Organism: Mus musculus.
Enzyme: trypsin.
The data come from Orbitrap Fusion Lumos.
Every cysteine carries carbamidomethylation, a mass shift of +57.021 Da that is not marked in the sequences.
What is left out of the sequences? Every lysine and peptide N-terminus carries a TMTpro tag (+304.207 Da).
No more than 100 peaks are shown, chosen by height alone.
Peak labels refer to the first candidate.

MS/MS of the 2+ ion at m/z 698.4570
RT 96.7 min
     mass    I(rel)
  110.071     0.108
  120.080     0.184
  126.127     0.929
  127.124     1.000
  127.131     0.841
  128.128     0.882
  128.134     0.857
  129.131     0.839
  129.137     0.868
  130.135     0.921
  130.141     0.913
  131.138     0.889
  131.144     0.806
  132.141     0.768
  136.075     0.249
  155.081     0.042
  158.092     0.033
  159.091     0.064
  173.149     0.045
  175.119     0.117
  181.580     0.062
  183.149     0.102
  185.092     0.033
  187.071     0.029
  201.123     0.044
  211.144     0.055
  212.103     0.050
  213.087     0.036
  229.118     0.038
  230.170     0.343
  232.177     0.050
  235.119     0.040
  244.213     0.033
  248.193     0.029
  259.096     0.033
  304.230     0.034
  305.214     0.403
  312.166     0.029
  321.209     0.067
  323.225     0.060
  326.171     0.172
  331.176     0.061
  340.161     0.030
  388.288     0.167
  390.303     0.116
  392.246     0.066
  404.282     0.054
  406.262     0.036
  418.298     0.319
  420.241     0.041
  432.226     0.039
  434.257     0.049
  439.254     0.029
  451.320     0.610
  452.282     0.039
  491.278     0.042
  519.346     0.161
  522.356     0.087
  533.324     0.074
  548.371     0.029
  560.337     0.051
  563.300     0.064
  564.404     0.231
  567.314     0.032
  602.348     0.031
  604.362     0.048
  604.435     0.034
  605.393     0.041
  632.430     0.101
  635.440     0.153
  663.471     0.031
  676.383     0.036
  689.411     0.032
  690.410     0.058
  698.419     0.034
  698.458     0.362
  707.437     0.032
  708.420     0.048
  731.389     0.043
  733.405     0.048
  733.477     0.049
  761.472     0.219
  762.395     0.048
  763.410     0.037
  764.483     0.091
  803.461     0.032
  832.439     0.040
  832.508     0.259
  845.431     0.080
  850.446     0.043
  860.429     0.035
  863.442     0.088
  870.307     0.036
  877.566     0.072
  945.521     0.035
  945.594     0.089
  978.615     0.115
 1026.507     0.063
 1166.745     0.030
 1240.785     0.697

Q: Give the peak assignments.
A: 451.320 -> y1 +K; 564.404 -> y2 +L; 635.440 -> y3 +A; 764.483 -> y4 +E; 877.566 -> y5 +L; 978.615 -> y6 +T; 418.298 -> b1 +L; 519.346 -> b2 +T; 632.430 -> b3 +L; 761.472 -> b4 +E; 832.508 -> b5 +A; 945.594 -> b6 +L; 390.303 -> a1; 604.435 -> a3; 733.477 -> a4; 698.458 -> precursor^2; 305.214 -> cleaved tag; 126.127 -> tag reporter; 127.124 -> tag reporter; 127.131 -> tag reporter; 128.128 -> tag reporter; 128.134 -> tag reporter; 129.131 -> tag reporter; 129.137 -> tag reporter; 130.135 -> tag reporter; 130.141 -> tag reporter; 131.138 -> tag reporter; 131.144 -> tag reporter; 132.141 -> tag reporter

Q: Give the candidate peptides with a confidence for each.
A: LTLEALK - 0.99